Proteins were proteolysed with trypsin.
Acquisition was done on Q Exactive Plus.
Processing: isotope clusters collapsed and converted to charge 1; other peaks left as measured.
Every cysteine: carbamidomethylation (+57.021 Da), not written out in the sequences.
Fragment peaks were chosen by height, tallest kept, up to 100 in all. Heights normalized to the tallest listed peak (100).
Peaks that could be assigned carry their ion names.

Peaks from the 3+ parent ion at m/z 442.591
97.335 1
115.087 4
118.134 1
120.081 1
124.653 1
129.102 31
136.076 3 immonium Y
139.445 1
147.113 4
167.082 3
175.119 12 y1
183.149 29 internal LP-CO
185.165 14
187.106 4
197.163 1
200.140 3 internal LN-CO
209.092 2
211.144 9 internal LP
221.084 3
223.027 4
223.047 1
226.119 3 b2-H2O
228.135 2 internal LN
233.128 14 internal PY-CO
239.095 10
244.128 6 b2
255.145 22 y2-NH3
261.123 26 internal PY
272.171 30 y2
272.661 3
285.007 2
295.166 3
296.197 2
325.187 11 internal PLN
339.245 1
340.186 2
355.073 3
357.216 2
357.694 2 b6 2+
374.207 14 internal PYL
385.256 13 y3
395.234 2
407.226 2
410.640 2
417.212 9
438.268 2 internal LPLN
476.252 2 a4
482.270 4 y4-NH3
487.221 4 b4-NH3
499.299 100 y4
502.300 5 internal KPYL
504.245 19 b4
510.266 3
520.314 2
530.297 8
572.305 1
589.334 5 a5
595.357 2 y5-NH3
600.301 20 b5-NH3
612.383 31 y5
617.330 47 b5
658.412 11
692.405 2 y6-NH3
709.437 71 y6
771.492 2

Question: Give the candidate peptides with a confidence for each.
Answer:
1) DKPYLPLNLPR | very high, 98%

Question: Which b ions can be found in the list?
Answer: b2, b4, b5 and b6.

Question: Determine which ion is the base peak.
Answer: You are looking at y4 at m/z 499.299, which corresponds to the last 4 residues (NLPR), charge 1+.